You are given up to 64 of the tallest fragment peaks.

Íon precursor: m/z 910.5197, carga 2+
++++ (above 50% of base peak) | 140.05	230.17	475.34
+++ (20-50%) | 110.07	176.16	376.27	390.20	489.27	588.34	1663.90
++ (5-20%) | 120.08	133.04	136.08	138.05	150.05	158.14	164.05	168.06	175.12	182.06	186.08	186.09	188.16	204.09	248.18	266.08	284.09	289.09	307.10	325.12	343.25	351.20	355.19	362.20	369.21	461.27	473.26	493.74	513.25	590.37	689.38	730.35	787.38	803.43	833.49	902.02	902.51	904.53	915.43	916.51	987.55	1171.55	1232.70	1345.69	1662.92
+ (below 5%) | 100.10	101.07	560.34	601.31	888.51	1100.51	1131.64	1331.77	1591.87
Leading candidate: [TMT6plex]-C[Carbamidomethyl]VVTNIAGSVDVK[TMT6plex], confident
Mods: a TMT 6/10/11-plex tag on the N-terminus, carbamidomethylation on C1 and a TMT 6/10/11-plex tag on K13
Molecular formula: C73[13C]8H140N18[15N]2O24S
Calculated mass: 1819.0279 Da
Explained intensity: 50%
From protein: Ig-like domain-containing protein (NEMVEDRAFT_v1g80596, A7RGM0)
Residues: 144-156
Organism: Nematostella vectensis
Order not fixed by the main ion series: G8-V10
Fragment matches: 230.17: tag ion | 475.34: y2 | 376.27: y1 | 390.20: b1 | 489.27: b2 | 588.34: b3 | 803.43: b5 | 689.38: b4 | 904.53: y7 | 362.20: a1 | 461.27: a2 | 916.51: b6 | 833.49: y6 | 590.37: y3 | 1232.70: y10 | 133.04: imm C(cam) | 987.55: b7 | 1345.69: b11 | 560.34: a3 | 1331.77: y11 | 888.51: a6

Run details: The sample comes from Nematostella vectensis. Conditions of this sample: material: decellularized mesoglea (extracellular matrix). Digested with trypsin. The experiment used Q Exactive as its mass spectrometer.